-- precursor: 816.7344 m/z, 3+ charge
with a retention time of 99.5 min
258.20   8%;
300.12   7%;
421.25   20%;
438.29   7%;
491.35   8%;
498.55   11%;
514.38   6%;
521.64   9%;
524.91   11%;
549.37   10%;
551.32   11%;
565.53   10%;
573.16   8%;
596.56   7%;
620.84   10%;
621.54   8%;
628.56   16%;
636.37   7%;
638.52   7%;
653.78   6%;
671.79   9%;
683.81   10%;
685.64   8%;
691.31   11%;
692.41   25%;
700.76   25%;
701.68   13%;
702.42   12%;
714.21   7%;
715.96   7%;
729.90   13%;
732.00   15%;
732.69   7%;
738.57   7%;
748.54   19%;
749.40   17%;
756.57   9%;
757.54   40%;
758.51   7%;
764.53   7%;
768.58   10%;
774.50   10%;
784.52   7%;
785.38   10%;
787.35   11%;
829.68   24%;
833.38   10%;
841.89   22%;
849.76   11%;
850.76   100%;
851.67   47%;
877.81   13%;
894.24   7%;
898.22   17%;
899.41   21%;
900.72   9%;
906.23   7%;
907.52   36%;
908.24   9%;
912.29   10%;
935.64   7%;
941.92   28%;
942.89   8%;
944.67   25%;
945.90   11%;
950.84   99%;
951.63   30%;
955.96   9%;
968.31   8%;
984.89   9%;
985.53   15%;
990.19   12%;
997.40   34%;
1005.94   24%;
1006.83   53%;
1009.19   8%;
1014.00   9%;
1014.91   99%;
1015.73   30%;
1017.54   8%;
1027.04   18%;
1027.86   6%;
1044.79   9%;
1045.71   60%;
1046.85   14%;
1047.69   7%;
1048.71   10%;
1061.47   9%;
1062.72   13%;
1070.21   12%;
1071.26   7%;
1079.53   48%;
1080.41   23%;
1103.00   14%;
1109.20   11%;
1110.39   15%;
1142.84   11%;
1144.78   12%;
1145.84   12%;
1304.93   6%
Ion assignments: {"498.55": "y(4)", "829.68": "y(7) +ESD", "944.67": "y(8) +D", "1045.71": "y(9) +T", "1144.78": "y(10) +V", "573.16": "y(10)++", "757.54": "y(13)++ +LQQ", "850.76": "y(15)++ +SV", "950.84": "y(17)++ +SL", "1014.91": "y(18)++ +Q", "1079.53": "y(19)++ +E", "774.50": "y(20)+++ +Y", "421.25": "b(4)", "549.37": "b(5) +Q", "636.37": "b(6) +S", "935.64": "b(9) +LSV", "1048.71": "b(10) +L", "1304.93": "b(12) +QQ", "596.56": "y(5)-NH3", "1142.84": "b(21)-H2O++", "1046.85": "y(9) iso1"}
Sequence: AGYEQSLSVLQQVTDESDIHTK [99%]
Mods: none
Precursor error: -0.1 ppm
Matched intensity: 37%
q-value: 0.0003
From protein: Lipoyl synthase (lipA, A0A6C0UQG1)
Location: 181-202
Precursor neutral mass: 2447.181 Da

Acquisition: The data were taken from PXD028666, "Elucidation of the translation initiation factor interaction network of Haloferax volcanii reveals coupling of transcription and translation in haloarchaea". The biological material was derived from Haloferax volcanii. Sample conditions: material: cytoplasmic extract, nickel affinity eluate; extract: His6-tag co-affinity isolation, tryptic digest. Cleavage enzyme: trypsin. Note that the data were acquired on LTQ Orbitrap Velos with CID fragmentation. MS2 resolution: low (0.5 m/z tolerance).